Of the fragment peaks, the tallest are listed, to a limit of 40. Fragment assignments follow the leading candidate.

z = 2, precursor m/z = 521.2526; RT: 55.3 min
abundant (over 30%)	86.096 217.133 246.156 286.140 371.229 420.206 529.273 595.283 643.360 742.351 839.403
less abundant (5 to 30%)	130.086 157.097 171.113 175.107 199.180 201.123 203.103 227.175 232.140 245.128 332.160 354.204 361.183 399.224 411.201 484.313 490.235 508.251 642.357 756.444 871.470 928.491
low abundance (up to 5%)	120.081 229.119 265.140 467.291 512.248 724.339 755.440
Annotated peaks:
120.08,immonium F
175.11,a2
203.10,b2
217.13,int. PF-28
232.14,y2
245.13,int. PF
332.16,int. PFS
361.18,y3
411.20,y7-18^2
420.21,y7^2
508.25,y4
512.25,parent-18^2
595.28,y5
724.34,y6-18
742.35,y6
839.40,y7
Peptide candidates:
- TTPFSFEGR - very high, 99%
Chemical formula: C47H68N12O15; Error: -2.0 ppm; Matched intensity: 45%; Backbone bonds with an ion: 6 of 8; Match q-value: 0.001; Observed mass: 1040.491 Da; Cleavage: one end was not made by the enzyme

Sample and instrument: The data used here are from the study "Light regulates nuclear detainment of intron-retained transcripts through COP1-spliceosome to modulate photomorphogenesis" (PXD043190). The analysed material came from Arabidopsis thaliana. Conditions of this sample: genotype: DCS2 overexpression (YFP tag); treatment: immunoprecipitation bait DCS2 (YFP tag). Proteins were cut into peptides with trypsin. These are HCD spectra acquired on Orbitrap Fusion.